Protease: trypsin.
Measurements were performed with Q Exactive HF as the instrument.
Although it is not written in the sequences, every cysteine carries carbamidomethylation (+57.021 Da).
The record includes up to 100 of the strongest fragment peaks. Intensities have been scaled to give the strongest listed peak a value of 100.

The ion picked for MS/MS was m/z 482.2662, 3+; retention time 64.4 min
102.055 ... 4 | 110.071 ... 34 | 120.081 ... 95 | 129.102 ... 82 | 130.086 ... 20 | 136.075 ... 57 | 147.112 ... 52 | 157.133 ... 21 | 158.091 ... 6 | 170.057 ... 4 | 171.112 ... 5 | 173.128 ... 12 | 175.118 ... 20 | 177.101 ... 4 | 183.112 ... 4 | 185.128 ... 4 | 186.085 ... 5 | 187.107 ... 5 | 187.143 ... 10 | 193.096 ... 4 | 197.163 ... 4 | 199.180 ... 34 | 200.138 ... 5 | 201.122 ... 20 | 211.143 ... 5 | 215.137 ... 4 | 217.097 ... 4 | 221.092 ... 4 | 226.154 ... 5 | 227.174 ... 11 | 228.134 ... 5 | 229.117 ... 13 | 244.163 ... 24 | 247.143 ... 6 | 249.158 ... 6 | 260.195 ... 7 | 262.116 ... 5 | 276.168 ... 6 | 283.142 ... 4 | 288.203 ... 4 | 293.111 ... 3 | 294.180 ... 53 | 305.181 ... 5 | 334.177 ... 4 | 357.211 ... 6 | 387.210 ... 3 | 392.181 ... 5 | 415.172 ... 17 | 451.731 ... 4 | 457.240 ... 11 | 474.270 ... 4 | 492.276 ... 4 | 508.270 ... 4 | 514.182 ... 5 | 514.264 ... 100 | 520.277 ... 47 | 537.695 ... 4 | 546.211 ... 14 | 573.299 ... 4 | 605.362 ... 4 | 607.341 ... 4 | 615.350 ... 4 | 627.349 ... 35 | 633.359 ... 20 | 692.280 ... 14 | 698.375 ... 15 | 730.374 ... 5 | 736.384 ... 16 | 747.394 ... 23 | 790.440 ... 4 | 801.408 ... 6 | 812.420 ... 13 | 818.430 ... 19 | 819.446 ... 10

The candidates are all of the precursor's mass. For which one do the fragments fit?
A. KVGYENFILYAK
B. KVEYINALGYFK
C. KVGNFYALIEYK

B
Matched fragment ions of the b and y series: 1 for A, 12 for B and 1 for C.

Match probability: 99%
Identified fragments: 102.055 (immonium E) | 120.081 (immonium F) | 129.102 (y1-H2O) | 130.086 (y1-NH3) | 136.075 (immonium Y) | 147.112 (y1) | 157.133 (int AL-CO) | 158.091 (int NA-CO) | 171.112 (int LG) | 185.128 (int AL) | 186.085 (int NA) | 193.096 (int GY-CO) | 200.138 (int IN-CO) | 201.122 (int VE-CO) | 211.143 (b2-NH3) | 221.092 (int GY) | 228.134 (int IN) | 229.117 (int VE) | 276.168 (y2-H2O) | 293.111 (int EY) | 294.180 (y2) | 357.211 (b3) | 392.181 (int VEY) | 457.240 (y3) | 492.276 (a4) | 514.264 (y4) | 520.277 (b4) | 605.362 (a5) | 615.350 (b5-H2O) | 627.349 (y5) | 633.359 (b5) | 698.375 (y6) | 730.374 (b6-NH3) | 747.394 (b6) | 790.440 (a7) | 801.408 (b7-NH3) | 812.420 (y7) | 818.430 (b7)